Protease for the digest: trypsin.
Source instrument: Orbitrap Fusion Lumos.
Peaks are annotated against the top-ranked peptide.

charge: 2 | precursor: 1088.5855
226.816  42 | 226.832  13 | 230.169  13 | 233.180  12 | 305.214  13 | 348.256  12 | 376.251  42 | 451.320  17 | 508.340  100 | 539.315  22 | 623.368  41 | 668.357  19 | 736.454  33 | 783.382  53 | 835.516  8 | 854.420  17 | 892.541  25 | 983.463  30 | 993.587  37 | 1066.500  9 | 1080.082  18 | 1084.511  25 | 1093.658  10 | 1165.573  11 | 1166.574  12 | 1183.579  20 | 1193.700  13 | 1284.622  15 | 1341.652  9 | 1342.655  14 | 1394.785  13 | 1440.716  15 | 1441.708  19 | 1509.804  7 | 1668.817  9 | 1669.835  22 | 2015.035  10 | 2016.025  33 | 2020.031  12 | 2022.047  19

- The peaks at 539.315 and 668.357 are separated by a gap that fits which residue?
  Observed difference: 129.042. Matching residue: glutamate (E). Residue mass: 129.043.

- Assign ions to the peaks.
  y1: 451.320
y2: 508.340
y3: 623.368
y4: 736.454
y5: 835.516
y6: 892.541
y7: 993.587
y9: 1193.700
b1: 376.251
b2: 539.315
b3: 668.357
b4: 783.382
b5: 854.420
b6: 983.463
b7: 1084.511
b8: 1183.579
b9: 1284.622
b10: 1341.652
b11: 1440.716
b13: 1668.817
b7-H2O: 1066.500
b8-H2O: 1165.573
a1: 348.256
whole tag: 305.214
b8-H2O+i: 1166.574
b10+i: 1342.655
b11+i: 1441.708

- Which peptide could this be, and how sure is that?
  - (tmtpro)-AYEDAETVTGVIN(deam)GK(tmtpro): 0.99

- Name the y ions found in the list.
  y1, y2, y3, y4, y5, y6, y7 and y9.